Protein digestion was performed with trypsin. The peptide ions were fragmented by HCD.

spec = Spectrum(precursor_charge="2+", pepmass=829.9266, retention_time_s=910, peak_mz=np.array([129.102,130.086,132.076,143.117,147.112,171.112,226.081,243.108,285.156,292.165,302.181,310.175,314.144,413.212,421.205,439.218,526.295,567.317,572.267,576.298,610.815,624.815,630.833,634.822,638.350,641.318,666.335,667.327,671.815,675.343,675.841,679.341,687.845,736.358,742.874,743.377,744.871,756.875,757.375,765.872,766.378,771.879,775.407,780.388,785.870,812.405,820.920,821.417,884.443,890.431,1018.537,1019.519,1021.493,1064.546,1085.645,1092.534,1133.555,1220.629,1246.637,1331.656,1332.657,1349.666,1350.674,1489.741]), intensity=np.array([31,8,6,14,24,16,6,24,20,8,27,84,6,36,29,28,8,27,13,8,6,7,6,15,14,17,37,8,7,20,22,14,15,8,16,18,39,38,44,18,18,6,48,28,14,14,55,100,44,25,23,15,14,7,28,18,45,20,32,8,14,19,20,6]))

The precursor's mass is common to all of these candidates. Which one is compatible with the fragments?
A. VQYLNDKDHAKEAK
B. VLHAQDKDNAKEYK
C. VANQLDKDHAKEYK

C, namely VANQLDKDHAKEYK.

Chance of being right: 0.99
Peak identities:
129.102  y1-H2O+
130.086  y1-NH3+
143.117  a2+
147.112  y1+
171.112  b2+
243.108  internal NQ
285.156  b3+
292.165  y2-H2O+
310.175  y2+
314.144  internal ANQ
413.212  b4+
421.205  y3-H2O+
439.218  y3+
526.295  b5+
567.317  y4+
610.815  b11++
638.350  y5+
641.318  b6+
666.335  b12-H2O++
675.343  b12++
675.841  b12++ 13C
679.341  y11-NH3++
687.845  y11++
736.358  y12-NH3++
744.871  y12++
756.875  b13++
757.375  b13++ 13C
771.879  y13-NH3++
775.407  y6+
780.388  y13++
820.920  precursor-H2O++
821.417  precursor-NH3++
884.443  b8+
890.431  y7+
1018.537  y8+
1021.493  b9+
1064.546  a10+
1092.534  b10+
1133.555  y9+
1220.629  b11+
1246.637  y10+
1331.656  b12-H2O+
1332.657  b12-NH3+
1349.666  b12+
1350.674  b12+ 13C